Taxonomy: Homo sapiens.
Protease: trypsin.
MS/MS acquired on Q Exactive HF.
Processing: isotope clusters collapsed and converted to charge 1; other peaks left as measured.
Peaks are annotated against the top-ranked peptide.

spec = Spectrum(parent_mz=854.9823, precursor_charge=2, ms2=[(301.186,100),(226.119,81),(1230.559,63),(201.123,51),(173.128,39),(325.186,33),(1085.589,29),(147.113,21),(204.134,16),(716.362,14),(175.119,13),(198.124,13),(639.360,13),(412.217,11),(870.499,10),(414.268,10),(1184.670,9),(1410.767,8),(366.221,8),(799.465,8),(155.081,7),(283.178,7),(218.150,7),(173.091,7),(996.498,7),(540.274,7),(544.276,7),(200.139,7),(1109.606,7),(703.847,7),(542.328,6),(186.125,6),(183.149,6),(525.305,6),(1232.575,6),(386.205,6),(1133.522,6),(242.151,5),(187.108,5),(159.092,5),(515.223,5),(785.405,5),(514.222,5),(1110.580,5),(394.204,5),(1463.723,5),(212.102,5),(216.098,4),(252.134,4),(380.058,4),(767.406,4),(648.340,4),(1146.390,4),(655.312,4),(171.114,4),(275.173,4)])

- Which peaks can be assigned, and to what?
  y1 at 147.113; y2 at 204.134; y3 at 301.186; y4 at 414.268; y5 at 542.328; y8 at 799.465; y9 at 870.499; y11 at 1085.589; y12 at 1184.670; b2 at 201.123; b5 at 525.305; y2-H2O at 186.125; y2-NH3 at 187.108; y3-H2O at 283.178; y13-NH3(2+) at 648.340; a2 at 173.128; int PG at 155.081; int AT at 173.091; int PQ-CO at 198.124; int SQ at 216.098; int PQ at 226.119; int QL at 242.151; int VPQ at 325.186; int VSQA at 386.205; int PQVS at 412.217; int PQVSQ at 540.274

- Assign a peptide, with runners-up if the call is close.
  SLVPQVSQATGVQLPGK
Confidence: 99%
Other candidates: -

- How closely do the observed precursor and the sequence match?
  The calculated m/z is 854.9832, so the error is -1.1 ppm.

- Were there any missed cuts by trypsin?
  It has none.